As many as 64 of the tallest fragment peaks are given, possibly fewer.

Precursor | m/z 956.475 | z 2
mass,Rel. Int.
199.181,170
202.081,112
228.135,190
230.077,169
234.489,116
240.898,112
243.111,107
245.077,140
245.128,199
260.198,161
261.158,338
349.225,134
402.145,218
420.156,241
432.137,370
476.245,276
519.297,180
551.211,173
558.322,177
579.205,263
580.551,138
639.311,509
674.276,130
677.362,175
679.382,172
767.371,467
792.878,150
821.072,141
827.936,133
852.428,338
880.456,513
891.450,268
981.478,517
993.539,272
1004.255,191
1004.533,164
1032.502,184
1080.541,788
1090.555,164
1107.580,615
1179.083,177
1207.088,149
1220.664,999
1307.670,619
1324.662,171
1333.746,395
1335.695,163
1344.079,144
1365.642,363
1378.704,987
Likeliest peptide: DSNDFILNLIQYSQNK (99%)
Explained intensity: 40%
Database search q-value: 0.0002
Protein: GID complex subunit 8 (GID8, P40208)
Protein's organism: Saccharomyces cerevisiae
Order taken from the database: D1-D4, S13-Q14, N15-K16
Annotation: 1220.664 is y10 | 1107.580 is y9 | 880.456 is y7 | 639.311 is y5 | 767.371 is y6 | 1333.746 is y11 | 432.137 is b4 | 261.158 is y2 | 476.245 is y4 | 993.539 is y8 | 579.205 is b5 | 1032.502 is b9 | 551.211 is a5 | 1090.555 is y9-NH3 | 674.276 is b6-H2O

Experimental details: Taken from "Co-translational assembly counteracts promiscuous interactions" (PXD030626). Species sampled: Saccharomyces cerevisiae. Sample details: material: affinity pull-down eluate. The proteins were cleaved with trypsin. These spectra were measured on Orbitrap Fusion Lumos. Note that fragments of known charge are reported as if singly charged.